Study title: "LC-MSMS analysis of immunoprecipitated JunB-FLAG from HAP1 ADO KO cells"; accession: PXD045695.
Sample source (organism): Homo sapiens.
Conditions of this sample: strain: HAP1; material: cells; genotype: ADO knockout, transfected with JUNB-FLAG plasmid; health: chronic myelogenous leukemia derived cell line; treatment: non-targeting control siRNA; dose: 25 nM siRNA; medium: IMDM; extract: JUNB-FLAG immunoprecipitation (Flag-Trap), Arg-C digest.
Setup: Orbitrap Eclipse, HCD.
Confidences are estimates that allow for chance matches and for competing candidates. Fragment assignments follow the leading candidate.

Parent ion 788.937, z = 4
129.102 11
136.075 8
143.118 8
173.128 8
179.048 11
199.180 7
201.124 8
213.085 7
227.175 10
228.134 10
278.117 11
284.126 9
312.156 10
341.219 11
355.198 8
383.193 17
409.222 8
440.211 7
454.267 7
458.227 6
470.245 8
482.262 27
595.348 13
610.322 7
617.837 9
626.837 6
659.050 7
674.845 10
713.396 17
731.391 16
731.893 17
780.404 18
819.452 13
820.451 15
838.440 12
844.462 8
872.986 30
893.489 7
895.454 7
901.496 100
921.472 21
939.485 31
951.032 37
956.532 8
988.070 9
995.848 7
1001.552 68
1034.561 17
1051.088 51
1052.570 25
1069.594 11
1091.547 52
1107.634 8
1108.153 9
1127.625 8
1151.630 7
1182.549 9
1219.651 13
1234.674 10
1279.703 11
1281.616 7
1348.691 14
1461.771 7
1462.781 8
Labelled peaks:
* 409.22 = y(3)
* 780.40 = y(6)
* 1091.55 = y(9)
* 1219.65 = y(10)
* 610.32 = y(10)²⁺
* 1348.69 = y(11)
* 674.85 = y(11)²⁺
* 1461.77 = y(12)
* 731.39 = y(12)²⁺
* 844.46 = y(14)²⁺
* 872.99 = y(15)²⁺
* 901.50 = y(16)²⁺
* 951.03 = y(17)²⁺
* 1001.55 = y(18)²⁺
* 1051.09 = y(19)²⁺
* 1107.63 = y(20)²⁺
* 1279.70 = y(24)²⁺
* 284.13 = b(3)
* 383.19 = b(4)
* 482.26 = b(5)
* 595.35 = b(6)
* 838.44 = b(9)
* 939.49 = b(10)
* 1052.57 = b(11)
* 1151.63 = b(12)
* 921.47 = b(10)-H2O
* 1034.56 = b(11)-H2O
* 1234.67 = b(13)-H2O
* 355.20 = a(4)
* 454.27 = a(5)
* 173.13 = int VT-CO
* 199.18 = int LI-CO
* 201.12 = int VT
* 227.18 = int LI
* 228.13 = int GGL
* 312.16 = int PDV
* 341.22 = int VIGA
* 136.08 = Y immonium
* 731.89 = y(12)²⁺+i
* 1462.78 = y(12)+i
Match: APDVVIGADTIVTVGGLILEKPVDKQDAYR, high
Theoretical neutral mass: 3151.7129 Da
Intensity explained: 78%
Cleavages seen: 18 of 29
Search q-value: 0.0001
Precursor neutral mass: 3151.719 Da
Order not fixed by the main ion series: A1-D3, G7-D9, P22-D24, K25-D27, A28-R30